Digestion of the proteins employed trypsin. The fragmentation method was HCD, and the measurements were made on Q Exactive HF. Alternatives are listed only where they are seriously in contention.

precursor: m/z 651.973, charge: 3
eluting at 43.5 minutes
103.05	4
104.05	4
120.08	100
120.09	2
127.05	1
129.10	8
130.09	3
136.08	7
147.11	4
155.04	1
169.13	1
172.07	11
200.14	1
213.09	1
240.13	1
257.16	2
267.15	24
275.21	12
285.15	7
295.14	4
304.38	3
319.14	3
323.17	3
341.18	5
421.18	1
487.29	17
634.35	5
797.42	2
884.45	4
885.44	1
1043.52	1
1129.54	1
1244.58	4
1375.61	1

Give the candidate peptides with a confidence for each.
FFGNLMDSGTSYFPDKK (prob. 0.99)

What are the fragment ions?
mz,ion
147.11,y1
275.21,y2
487.29,y4
634.35,y5
797.42,y6
884.45,y7
1129.54,y10
1244.58,y11
1375.61,y12
295.14,b2
129.10,y1-H2O
130.09,y1-NH3
267.15,a2
172.07,internal GN
213.09,internal PD
285.15,internal GNL
319.14,internal FGN
341.18,internal PDK
104.05,M immonium
120.08,F immonium
136.08,Y immonium

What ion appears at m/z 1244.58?
The peak at m/z 1244.58 is y11: the last 11 residues (DSGTSYFPDKK), charge 1+.

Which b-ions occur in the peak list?
b2.